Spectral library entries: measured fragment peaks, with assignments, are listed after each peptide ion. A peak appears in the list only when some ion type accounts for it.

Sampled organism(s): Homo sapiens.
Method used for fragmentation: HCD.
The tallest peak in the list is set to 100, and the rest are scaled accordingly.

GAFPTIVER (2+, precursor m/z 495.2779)
120.0824	100 "immonium F"
129.0676	3 "b2"
171.1147	8 "int. PT-28"
175.1208	12 "y1"
181.0991	4 "int. PT-18"
187.1456	2 "int. TI-28"
197.1302	1 "int. TI-18"
199.1101	10 "int. PT"
215.1413	1 "int. TI"
217.1358	4 "int. FP-28"
245.1320	3 "int. FP"
276.1369	4 "b3"
287.1382	2 "y2-17"
294.1844	3 "int. PTI-18"
304.1648	3 "y2"
312.1950	4 "int. PTI"
348.7077	1 "y6-18^2"
357.7150	22 "y6^2"
403.2345	15 "y3"
411.2635	1 "int. PTIV"
422.2438	1 "y7-18^2"
431.2480	2 "y7^2"
516.3200	24 "y4"
540.3104	1 "int. PTIVE"
599.3588	3 "y5-18"
617.3688	39 "y5"
696.4117	6 "y6-18"
714.4224	99 "y6"
861.4963	5 "y7"
Confidence: almost certain

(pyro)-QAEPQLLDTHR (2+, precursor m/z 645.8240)
110.0716	10 "immonium H"
155.0811	5 "a2"
158.0918	3 "y1-17"
175.1186	36 "y1"
183.0760	9 "b2"
198.1226	4 "int. PQ-28"
209.0917	12 "int. EP-18"
226.1181	100 "int. PQ"
227.1015	3 "int. EP"
242.1479	3 "int. QL"
312.1176	3 "b3"
312.1756	9 "y2"
339.2025	19 "int. PQL"
413.2243	75 "y3"
426.1964	5 "int. AEPQ"
432.7386	4 "y7-18^2"
481.2672	4 "y8-18^2"
490.2685	77 "y8^2"
528.2510	74 "y4"
537.2267	18 "b5"
641.3343	88 "y5"
650.3118	15 "b6"
754.4187	95 "y6"
865.4520	12 "y7-17"
882.4786	15 "y7"
979.5242	24 "y8"
Confidence: almost certain

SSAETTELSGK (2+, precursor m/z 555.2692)
129.1022	49 "y1-18"
130.0864	14 "y1-17"
131.0816	25 "int. SA-28"
147.0765	82 "a2"
147.1127	24 "y1"
157.0608	60 "b2-18"
159.0766	22 "int. SA"
173.0920	27 "int. AE-28"
175.0714	54 "b2"
183.0765	12 "int. AE-18"
185.0918	10 "int. TT-18"
201.0871	38 "int. AE"
203.1027	7 "int. TT"
204.1341	35 "y2"
213.0870	10 "int. ET-18"
228.0979	77 "b3-18"
231.0976	17 "int. ET"
246.1085	10 "b3"
288.1188	6 "int. SAE"
291.1663	76 "y3"
302.1346	9 "int. AET"
314.1340	16 "int. ETT-18"
332.1445	12 "int. ETT"
347.1551	7 "a4"
375.1513	9 "b4"
404.2496	47 "y4"
461.1871	8 "int. ETTE"
515.2825	6 "y5-18"
533.2931	19 "y5"
634.3407	45 "y6"
717.3787	7 "y7-18"
735.3885	100 "y7"
846.4188	22 "y8-18"
864.4294	49 "y8"
917.4604	11 "y9-18"
935.4664	53 "y9"
1022.5000	6 "y10"
Confidence: almost certain